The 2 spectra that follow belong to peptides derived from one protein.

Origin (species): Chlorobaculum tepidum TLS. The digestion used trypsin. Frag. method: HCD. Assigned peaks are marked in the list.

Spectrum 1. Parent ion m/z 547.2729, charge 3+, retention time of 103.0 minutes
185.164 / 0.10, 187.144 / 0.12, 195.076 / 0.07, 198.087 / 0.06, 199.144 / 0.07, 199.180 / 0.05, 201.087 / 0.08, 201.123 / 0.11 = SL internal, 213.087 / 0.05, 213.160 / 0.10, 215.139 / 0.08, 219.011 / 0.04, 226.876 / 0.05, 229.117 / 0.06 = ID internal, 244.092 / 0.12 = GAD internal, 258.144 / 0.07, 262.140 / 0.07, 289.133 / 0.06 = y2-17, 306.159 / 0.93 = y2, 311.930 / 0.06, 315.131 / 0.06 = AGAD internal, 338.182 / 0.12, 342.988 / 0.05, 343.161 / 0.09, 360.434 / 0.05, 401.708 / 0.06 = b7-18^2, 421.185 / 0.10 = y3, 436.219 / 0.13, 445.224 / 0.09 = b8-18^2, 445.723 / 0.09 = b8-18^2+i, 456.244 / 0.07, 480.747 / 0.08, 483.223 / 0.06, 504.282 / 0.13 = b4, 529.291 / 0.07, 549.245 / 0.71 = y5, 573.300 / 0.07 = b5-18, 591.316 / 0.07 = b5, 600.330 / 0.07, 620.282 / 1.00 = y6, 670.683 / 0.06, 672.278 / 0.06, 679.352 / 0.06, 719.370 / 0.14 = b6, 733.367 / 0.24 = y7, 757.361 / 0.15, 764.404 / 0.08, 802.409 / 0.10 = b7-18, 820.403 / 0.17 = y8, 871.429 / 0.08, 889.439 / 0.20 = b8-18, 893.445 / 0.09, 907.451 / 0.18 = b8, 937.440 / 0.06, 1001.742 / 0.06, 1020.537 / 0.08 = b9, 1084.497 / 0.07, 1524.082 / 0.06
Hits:
- KIDFSQTSLAGADMR - 0.99

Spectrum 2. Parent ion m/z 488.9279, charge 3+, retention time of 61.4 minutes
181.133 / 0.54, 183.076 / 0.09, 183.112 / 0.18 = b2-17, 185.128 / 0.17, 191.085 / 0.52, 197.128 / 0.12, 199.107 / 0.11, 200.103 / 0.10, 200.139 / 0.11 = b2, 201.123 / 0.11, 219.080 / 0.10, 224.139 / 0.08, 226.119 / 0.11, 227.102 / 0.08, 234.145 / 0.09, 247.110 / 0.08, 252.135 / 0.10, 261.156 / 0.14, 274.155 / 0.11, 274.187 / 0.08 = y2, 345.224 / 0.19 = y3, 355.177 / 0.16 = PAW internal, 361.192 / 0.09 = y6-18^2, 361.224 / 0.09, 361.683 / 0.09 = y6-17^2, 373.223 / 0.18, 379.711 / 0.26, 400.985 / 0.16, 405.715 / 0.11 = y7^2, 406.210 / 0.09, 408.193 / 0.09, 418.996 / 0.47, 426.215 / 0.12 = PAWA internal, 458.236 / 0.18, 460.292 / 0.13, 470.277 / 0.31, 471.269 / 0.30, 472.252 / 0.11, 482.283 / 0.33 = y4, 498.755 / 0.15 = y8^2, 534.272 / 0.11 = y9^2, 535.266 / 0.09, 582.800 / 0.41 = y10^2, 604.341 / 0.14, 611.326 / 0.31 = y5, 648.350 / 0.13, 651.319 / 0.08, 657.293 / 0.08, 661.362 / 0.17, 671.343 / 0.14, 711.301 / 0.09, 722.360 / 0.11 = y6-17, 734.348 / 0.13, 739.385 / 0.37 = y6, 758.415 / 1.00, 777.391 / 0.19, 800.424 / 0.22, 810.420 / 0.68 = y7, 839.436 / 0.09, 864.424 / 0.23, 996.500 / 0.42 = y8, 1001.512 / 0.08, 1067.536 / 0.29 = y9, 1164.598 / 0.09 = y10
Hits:
- KATPAWAQEHAVR - 0.99

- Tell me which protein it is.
  Pentapeptide repeat family protein (CT0918, Q8KDX6).

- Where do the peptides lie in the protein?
  KIDFSQTSLAGADMR (24-38), KATPAWAQEHAVR (361-373).

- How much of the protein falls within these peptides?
  The coverage comes to 28 of 382 residues, or 7%.